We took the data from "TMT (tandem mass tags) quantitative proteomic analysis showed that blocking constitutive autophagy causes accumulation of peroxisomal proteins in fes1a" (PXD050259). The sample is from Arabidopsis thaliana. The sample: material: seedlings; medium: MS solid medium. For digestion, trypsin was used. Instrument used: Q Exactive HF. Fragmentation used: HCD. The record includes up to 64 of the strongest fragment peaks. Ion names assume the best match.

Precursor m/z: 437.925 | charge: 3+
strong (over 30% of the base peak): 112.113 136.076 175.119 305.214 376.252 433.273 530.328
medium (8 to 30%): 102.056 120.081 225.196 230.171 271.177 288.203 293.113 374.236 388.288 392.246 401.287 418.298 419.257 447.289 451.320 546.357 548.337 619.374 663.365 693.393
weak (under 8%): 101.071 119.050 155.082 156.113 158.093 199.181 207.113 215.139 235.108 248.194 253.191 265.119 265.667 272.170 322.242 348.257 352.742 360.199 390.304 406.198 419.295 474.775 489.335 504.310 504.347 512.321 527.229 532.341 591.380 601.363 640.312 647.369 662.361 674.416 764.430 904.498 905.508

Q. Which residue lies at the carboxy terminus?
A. Arginine [R].

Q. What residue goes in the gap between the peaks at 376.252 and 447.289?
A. Measured gap 71.037 versus residue mass 71.037: a match to alanine (A).

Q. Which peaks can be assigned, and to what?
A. 102.056 -> immonium E, 136.076 -> immonium Y, 158.093 -> y1-NH3, 175.119 -> y1, 207.113 -> int. AY-CO, 235.108 -> int. AY, 265.119 -> int. YE-CO, 265.667 -> y4++, 271.177 -> y2-NH3, 288.203 -> y2, 293.113 -> int. YE, 305.214 -> tag ion, 348.257 -> a1, 376.252 -> b1, 401.287 -> y3, 406.198 -> int. YEL, 419.295 -> a2, 447.289 -> b2, 512.321 -> y4-H2O, 530.328 -> y4, 548.337 -> b3, 591.380 -> a4, 601.363 -> b4-H2O, 619.374 -> b4, 693.393 -> y5, 764.430 -> y6

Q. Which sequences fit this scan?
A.
1) (+304.21)-AATAYELIR [99%]

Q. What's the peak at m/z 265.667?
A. m/z 265.667 = y4++; the last 4 residues (ELIR), charge 2+.

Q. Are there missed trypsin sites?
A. No missed cleavages.